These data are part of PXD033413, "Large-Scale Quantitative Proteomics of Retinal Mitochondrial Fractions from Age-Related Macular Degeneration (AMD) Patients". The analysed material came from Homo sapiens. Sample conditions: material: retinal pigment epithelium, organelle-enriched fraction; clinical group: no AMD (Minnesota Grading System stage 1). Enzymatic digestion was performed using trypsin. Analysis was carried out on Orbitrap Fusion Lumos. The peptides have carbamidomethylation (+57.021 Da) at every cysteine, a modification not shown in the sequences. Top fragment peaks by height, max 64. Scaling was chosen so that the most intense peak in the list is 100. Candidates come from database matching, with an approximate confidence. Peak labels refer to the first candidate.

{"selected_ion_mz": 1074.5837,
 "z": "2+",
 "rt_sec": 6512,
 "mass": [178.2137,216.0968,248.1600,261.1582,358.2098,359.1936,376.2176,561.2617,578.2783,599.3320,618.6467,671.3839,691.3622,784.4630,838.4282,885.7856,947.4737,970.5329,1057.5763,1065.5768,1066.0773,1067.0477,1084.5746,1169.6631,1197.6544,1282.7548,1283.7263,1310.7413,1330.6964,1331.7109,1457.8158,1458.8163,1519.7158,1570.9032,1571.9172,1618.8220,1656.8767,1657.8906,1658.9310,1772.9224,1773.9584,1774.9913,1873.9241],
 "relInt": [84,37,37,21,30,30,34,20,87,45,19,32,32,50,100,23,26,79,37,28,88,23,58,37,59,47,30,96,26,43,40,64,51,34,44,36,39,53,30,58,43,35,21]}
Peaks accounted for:
* 248.1600 = y2+
* 376.2176 = y3+
* 578.2783 = y5+
* 691.3622 = y6+
* 838.4282 = y7+
* 671.3839 = b6+
* 784.4630 = b7+
* 970.5329 = b9+
* 1084.5746 = b10+
* 1197.6544 = b11+
* 599.3320 = b11++
* 1310.7413 = b12+
* 1457.8158 = b13+
* 1570.9032 = b14+
* 358.2098 = y3-H2O+
* 359.1936 = y3-NH3+
* 1169.6631 = a11+
* 1282.7548 = a12+
* 1065.5768 = prec-H2O++
* 1066.0773 = prec-NH3++
* 261.1582 = internal-IF
* 1458.8163 = b13+ M+1
* 1571.9172 = b14+ M+1
Interpretation: RQATTIIADNIIFLSDQTK (prob. 99%)
Modified residues: none; Matched intensity: 62%; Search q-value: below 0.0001; Source protein: Single-stranded DNA-binding protein, mitochondrial (SSBP1, Q04837); Taxon: Homo sapiens; Precursor neutral mass: 2147.153 Da